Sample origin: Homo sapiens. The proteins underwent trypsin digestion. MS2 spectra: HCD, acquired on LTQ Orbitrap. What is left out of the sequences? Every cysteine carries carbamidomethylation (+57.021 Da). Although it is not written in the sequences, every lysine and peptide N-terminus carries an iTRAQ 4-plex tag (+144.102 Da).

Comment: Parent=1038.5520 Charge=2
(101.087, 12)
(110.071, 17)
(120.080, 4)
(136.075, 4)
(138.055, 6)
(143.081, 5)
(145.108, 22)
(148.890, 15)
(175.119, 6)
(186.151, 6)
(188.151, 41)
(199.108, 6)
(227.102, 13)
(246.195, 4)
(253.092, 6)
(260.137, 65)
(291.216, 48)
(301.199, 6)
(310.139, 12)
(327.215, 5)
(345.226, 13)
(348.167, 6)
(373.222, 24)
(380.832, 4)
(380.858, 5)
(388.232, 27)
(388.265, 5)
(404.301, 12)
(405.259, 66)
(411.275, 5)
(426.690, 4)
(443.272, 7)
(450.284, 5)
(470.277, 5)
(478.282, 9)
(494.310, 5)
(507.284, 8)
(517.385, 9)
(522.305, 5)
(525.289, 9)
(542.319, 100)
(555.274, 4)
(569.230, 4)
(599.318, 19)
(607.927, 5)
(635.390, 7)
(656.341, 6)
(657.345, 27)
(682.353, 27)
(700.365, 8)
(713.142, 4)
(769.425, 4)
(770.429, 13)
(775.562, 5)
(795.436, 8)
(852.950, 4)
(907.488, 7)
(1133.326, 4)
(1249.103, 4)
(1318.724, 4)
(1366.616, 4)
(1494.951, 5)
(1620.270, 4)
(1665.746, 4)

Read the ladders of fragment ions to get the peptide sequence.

Converting the precursor at m/z 1038.5520 (2+) to neutral mass gives 2075.089 Da.

y series | from C-terminus | start H2O + H+ (19.018):
y1 291.216: +272.198 = K(+144.10)
y2 405.259: +114.043 = N
y3 542.319: +137.060 = H
y4 657.345: +115.026 = D
y5 770.429: +113.084 = L/I
y6 907.488: +137.059 = H
From the final y ion to the full peptide (MH+): 1168.61 = an open gap

b fragments, read from the N-terminus, starting with one proton (1.007):
b1 260.137: +259.130 = D with the terminal +144.10
b2 373.222: +113.085 = L/I
b3 470.277: +97.055 = P
b4 599.318: +129.041 = E
b5 700.365: +101.047 = T

Between the cleavages of b 700.365 and y 907.488, by the precursor mass: 469.25 = an open gap

Combined: DLPET[469.25 Da]HLDHNK. These steps give only the mass of each gap. Leu and Ile weigh the same, so both are written L.

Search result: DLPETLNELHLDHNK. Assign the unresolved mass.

469.25: LNEL, 469.254 by calculation
Total: 2075.089 Da calculated, 2075.089 Da from the precursor.

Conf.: high
Explained peaks:
542.319 y3
405.259 y2
260.137 b1
291.216 y1
682.353 b5-H2O
388.232 y2-NH3
657.345 y4
373.222 b2
145.108 cleaved tag
599.318 b4
110.071 immonium H
345.226 a2
227.102 internal PE
770.429 y5
525.289 y3-NH3
795.436 b6-H2O
700.365 b5
907.488 y6
199.108 internal PE-CO
253.092 internal DH
470.277 b3